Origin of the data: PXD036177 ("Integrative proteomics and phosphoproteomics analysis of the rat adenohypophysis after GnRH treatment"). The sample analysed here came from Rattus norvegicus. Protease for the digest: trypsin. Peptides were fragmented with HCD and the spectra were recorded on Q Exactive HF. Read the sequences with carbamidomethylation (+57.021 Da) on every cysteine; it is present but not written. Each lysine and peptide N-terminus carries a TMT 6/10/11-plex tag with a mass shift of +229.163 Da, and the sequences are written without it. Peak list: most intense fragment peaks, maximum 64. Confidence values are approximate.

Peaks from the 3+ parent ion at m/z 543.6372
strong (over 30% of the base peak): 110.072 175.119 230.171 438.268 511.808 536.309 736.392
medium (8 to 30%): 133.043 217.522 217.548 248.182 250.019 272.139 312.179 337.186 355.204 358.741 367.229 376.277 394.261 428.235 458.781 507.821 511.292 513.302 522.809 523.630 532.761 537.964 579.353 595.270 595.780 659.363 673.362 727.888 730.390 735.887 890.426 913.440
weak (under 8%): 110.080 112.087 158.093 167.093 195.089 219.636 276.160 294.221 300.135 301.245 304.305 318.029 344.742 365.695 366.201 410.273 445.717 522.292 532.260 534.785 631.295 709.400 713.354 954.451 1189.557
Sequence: KEAEQLCHR - very high
Modified residues: only the fixed ones
Molecular formula: C63[13C]8H119N19[15N]2O20S
Calculated monoisotopic mass: 1627.8870 Da
Precursor error: +1.7 ppm
Share of listed intensity explained: 32%
Residues the ladder does not order: none
Fragment assignments:
110.072	imm(H)
112.087	imm(R-NH3)
133.043	imm(C(cam))
158.093	y(1)-NH3
175.119	y(1)
230.171	tag ion
294.221	b(1)(2+)
312.179	y(2)
358.741	b(2)(2+)
394.261	b(3)(2+)
458.781	b(4)(2+)
522.809	b(5)(2+)
537.964	precursor-NH3(3+)
579.353	b(6)(2+)
659.363	b(7)(2+)
713.354	y(5)
727.888	b(8)(2+)
913.440	y(7)